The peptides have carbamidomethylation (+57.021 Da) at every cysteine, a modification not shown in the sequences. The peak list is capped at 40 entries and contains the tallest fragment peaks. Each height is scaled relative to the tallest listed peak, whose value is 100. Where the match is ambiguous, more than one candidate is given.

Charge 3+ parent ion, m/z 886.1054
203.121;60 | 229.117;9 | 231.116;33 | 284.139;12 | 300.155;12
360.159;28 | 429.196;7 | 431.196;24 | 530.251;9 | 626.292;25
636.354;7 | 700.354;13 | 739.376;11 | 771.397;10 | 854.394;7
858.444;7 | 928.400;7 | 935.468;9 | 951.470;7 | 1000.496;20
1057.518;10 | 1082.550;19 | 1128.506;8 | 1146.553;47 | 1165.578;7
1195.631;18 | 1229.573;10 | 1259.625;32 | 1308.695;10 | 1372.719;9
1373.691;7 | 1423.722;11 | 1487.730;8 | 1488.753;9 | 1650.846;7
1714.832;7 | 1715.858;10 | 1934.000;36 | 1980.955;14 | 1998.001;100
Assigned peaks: 1998.00 (y_18) | 203.12 (a_2) | 1146.55 (y_10) | 1934.00 (y_18-CH4SO) | 231.12 (b_2) | 1259.63 (y_11) | 360.16 (b_3) | 626.29 (PWGGLD internal) | 431.20 (b_4) | 1082.55 (y_10-CH4SO) | 1195.63 (y_11-CH4SO) | 1980.96 (y_18-NH3) | 700.35 (y_6) | 284.14 (PW internal) | 300.16 (VEA internal) | 771.40 (y_7) | 1372.72 (y_12) | 530.25 (y_4) | 229.12 (VE internal) | 1487.73 (y_13) | 636.35 (y_6-CH4SO) | 429.20 (EALD internal)
Putative peptide: MVEALDPWGGLDIIFNNAGIM[Oxidation]HAR
P(correct): 90%
Chemical formula: C118H182N32O34S2
Precursor error: +0.2 ppm
Bond coverage: 11 of 23
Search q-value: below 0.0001
Taxon: Sordaria macrospora

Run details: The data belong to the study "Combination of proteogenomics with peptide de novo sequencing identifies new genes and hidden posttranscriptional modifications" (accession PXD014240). organism=Sordaria macrospora. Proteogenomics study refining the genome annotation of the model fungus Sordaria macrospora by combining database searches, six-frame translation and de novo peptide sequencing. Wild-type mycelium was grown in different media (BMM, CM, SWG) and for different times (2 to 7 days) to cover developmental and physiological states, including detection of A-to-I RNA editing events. Sample conditions: strain: R19027 (wild type); genotype: wild type; genome: PRJNA391581; material: mycelium; time: 7 days; medium: BMM liquid medium; method: trypsin digestion, pH 8. Proteolytic enzyme: trypsin.